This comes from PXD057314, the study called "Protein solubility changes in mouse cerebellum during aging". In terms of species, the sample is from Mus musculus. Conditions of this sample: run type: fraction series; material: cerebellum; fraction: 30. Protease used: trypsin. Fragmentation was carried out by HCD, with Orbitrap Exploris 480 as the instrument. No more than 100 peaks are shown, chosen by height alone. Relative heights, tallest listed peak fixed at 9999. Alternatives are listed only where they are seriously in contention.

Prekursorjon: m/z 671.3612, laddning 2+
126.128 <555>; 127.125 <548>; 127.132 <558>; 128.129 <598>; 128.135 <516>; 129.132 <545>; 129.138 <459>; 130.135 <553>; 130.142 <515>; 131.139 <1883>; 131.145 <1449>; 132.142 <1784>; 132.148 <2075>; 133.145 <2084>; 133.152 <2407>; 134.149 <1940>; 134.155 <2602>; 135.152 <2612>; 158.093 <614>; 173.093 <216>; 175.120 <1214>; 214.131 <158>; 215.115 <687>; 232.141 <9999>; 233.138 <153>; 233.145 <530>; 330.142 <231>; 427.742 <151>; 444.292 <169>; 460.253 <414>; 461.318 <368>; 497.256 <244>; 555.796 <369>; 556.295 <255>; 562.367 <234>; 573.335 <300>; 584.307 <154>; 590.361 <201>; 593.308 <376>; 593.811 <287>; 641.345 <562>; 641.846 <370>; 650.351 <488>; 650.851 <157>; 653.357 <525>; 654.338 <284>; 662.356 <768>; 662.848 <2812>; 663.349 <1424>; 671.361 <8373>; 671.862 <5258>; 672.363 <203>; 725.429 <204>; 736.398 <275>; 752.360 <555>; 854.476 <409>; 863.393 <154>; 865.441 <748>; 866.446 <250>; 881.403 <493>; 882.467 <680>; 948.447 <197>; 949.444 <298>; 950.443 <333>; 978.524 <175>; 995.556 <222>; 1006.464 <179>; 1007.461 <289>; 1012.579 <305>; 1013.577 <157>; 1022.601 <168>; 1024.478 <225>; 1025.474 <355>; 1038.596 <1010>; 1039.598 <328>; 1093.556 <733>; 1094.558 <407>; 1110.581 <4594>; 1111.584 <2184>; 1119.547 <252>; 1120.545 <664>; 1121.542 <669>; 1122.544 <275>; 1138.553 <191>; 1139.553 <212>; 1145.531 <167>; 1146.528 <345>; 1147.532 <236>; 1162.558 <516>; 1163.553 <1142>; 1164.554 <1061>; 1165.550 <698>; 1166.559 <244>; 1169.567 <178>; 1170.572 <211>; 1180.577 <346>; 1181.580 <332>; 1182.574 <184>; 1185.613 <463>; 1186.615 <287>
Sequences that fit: {"(tmtpro)-REYEIDGR": "secure"}
Mods: a TMTpro tag on the N-terminus; Molecular formula: C51[13C]7H93N15[15N]2O19; Monoisotopic mass: 1340.7009 Da; Error: +5.2 ppm; Explained intensity: 81%; Bond coverage: 6 of 7; Source protein: Disks large homolog 4 (Dlg4, Q62108); Location: 571-578; Taxon: Mus musculus; Neutral mass: 1340.708 Da; Order not fixed by the main ion series: Y3-E4
Fragment ions:
- y1, 175.120
- y2, 232.141
- y4, 460.253
- y6, 752.360
- y7, 881.403
- b1, 461.318
- b2, 590.361
- b4, 882.467
- b5, 995.556
- b6, 1110.581
- b6(2+), 555.796
- b7(2+), 584.307
- y1-17, 158.093
- y2-18, 214.131
- y2-17, 215.115
- y3-17, 330.142
- y7-18, 863.393
- b2-17, 573.335
- b3-17, 736.398
- b4-17, 865.441
- b5-17, 978.524
- b6-17, 1093.556
- a2, 562.367
- a3, 725.429
- a4, 854.476
- p-18(2+), 662.356
- p-17(2+), 662.848
- p(2+), 671.361
- tag reporter, 126.128
- tag reporter, 127.125
- tag reporter, 127.132
- tag reporter, 128.129
- tag reporter, 128.135
- tag reporter, 129.132
- tag reporter, 129.138
- tag reporter, 130.135
- tag reporter, 130.142
- tag reporter, 131.139
- tag reporter, 131.145
- tag reporter, 132.142
- tag reporter, 132.148
- tag reporter, 133.145
- tag reporter, 133.152
- tag reporter, 134.149
- tag reporter, 134.155
- tag reporter, 135.152
- y2 13C, 233.145
- b6(2+) 13C, 556.295
- p-17(2+) 13C, 663.349
- p(2+) 13C, 671.862
- p(2+) 13C2, 672.363
- b4-17 13C, 866.446
- b6-17 13C, 1094.558
- b6 13C, 1111.584